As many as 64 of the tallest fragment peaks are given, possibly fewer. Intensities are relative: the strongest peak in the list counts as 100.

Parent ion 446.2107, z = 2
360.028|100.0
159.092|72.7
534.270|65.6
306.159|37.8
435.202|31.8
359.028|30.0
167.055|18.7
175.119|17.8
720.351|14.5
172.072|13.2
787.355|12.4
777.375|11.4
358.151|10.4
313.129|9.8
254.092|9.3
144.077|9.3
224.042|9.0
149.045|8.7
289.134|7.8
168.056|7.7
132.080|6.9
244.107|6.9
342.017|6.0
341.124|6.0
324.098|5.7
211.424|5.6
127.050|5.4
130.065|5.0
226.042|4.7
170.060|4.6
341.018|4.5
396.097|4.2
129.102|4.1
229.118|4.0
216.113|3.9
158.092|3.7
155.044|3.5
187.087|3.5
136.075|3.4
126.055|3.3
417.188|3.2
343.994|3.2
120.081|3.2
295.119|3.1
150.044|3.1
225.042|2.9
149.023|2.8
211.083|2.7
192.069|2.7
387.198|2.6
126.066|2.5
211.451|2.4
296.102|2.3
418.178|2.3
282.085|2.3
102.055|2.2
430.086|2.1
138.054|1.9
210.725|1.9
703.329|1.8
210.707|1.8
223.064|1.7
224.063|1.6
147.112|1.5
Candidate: NGWVEMR
Match probability: 99%
Chemical formula: C38H58N12O11S
Calculated mass: 890.4069 Da
Precursor error: -0.0 ppm
Cleavages seen: 6 of 6
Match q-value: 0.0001
Protein match: Transcriptional regulatory protein DegU (degU, P13800)
Location: 223-229
Protein's organism: Bacillus subtilis
Precursor neutral mass: 890.407 Da
Order not fixed by the main ion series: none
What each peak is: {"102.055": "imm E", "144.077": "a2", "155.044": "b2-NH3", "158.092": "y1-NH3", "159.092": "imm W", "172.072": "b2", "175.119": "y1", "216.113": "int GW-CO", "229.118": "int VE", "244.107": "int GW", "289.134": "y2-NH3", "306.159": "y2", "341.124": "b3-NH3", "358.151": "b3", "417.188": "y3-H2O", "418.178": "y3-NH3", "435.202": "y3", "534.270": "y4", "703.329": "y5-NH3", "720.351": "y5", "777.375": "y6"}

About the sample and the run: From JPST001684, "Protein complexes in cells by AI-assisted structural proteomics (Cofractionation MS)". The sample was taken from Bacillus subtilis subsp. subtilis str. 168. Proteins were subjected to digestion with trypsin. The experiment used Q Exactive as its mass spectrometer.